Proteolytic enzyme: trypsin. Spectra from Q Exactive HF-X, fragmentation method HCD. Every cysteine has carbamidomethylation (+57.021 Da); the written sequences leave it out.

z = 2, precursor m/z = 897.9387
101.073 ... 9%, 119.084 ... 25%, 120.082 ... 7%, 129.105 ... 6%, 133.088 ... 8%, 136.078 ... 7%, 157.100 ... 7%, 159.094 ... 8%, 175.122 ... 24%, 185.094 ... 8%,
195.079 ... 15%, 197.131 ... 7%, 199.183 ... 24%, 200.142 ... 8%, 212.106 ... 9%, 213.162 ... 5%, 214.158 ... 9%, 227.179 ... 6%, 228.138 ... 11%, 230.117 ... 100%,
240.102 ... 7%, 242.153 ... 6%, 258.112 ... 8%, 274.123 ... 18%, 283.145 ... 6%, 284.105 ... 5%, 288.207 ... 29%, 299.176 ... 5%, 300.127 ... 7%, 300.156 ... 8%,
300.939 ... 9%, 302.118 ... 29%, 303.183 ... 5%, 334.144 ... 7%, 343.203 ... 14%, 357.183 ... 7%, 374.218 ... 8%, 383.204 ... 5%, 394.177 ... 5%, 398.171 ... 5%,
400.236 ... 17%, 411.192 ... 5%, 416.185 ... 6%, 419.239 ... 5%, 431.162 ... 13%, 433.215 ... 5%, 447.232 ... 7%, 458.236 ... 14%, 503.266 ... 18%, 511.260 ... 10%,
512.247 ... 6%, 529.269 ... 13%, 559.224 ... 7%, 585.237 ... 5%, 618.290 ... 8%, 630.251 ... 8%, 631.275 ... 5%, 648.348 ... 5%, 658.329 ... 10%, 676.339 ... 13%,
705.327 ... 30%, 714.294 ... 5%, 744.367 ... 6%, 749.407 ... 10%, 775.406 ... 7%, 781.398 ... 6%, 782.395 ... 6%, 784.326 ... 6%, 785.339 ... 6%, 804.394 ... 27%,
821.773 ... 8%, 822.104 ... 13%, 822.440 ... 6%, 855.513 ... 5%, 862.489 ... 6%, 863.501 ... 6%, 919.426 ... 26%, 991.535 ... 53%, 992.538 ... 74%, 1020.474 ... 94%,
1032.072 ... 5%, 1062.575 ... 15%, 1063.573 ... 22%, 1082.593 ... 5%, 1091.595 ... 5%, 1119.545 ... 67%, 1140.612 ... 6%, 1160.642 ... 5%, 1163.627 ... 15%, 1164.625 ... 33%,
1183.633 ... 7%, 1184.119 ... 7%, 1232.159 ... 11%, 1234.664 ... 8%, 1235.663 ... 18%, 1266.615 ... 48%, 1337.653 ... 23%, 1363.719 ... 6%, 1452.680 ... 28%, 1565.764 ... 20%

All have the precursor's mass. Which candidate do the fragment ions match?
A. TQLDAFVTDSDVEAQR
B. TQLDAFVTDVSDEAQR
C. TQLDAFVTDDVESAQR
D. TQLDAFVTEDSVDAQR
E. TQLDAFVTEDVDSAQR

TQLDAFVTDVSDEAQR, option B. b and y ions matched: 17 for A, 19 for B, 16 for C, 15 for D and 15 for E.

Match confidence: 0.99
What each peak is: 101.073 -> immonium Q, 120.082 -> immonium F, 175.122 -> y1, 212.106 -> b2-H2O, 214.158 -> int QL-CO, 230.117 -> b2, 242.153 -> int QL, 303.183 -> y2, 334.144 -> int DAF, 343.203 -> b3, 357.183 -> int QLD, 374.218 -> y3, 433.215 -> int DAFV, 447.232 -> int LDAF, 458.236 -> b4, 503.266 -> y4, 511.260 -> b5-H2O, 512.247 -> b5-NH3, 529.269 -> b5, 618.290 -> y5, 648.348 -> a6, 658.329 -> b6-H2O, 676.339 -> b6, 705.327 -> y6, 775.406 -> b7, 804.394 -> y7, 919.426 -> y8, 1020.474 -> y9, 1119.545 -> y10, 1266.615 -> y11, 1337.653 -> y12, 1452.680 -> y13, 1565.764 -> y14